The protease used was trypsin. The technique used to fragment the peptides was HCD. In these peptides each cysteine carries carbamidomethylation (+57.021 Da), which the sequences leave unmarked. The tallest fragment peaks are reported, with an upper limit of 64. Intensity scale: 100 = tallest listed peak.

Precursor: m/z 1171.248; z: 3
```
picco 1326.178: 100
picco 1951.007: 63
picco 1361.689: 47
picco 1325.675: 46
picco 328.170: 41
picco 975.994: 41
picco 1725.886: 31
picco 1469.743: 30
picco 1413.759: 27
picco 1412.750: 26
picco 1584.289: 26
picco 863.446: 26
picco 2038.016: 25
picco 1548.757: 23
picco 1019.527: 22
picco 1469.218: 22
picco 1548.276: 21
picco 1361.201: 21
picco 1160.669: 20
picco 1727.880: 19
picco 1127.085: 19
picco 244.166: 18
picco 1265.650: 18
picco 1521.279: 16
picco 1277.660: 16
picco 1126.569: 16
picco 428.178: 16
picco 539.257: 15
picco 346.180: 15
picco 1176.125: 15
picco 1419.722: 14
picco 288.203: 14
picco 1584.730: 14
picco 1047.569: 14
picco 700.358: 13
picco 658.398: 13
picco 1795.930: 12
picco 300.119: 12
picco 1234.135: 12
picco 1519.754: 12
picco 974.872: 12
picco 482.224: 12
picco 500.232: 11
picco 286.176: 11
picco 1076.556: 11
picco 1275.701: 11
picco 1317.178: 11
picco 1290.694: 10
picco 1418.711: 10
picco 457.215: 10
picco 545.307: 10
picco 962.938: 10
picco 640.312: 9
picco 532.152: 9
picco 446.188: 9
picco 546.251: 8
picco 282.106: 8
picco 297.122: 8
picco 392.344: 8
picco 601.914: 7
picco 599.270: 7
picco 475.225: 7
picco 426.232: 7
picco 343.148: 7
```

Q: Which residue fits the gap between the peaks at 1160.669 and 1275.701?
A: For a gap of 115.032, the match is aspartate (D), with residue mass 115.027.

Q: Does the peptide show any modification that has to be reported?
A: Negative.

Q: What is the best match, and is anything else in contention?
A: MTIAGTTDAPSDVTLSPQPTDHDIEFILQEIR
Estimated probability: 99%

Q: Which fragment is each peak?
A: int(TIA) (286.176); y2 (288.203); int(PSD) (300.119); b3-H2O (328.170); b3 (346.180); y4 (545.307); y5 (658.398); y14 2+ (863.446); y16 2+ (975.994); y17 2+ (1019.527); y8 (1047.569); y19 2+ (1126.569); y9 (1160.669); y20 2+ (1176.125); y10 (1275.701); y23-NH3 2+ (1317.178); y23 2+ (1325.675); y23 2+ isotope (1326.178); y24 2+ (1361.201); y11 (1412.750); y11 isotope (1413.759); y25 2+ (1418.711); y26 2+ (1469.218); y27 2+ (1519.754); b29 2+ (1548.276); y14 (1725.886); y16 (1951.007); y17 (2038.016)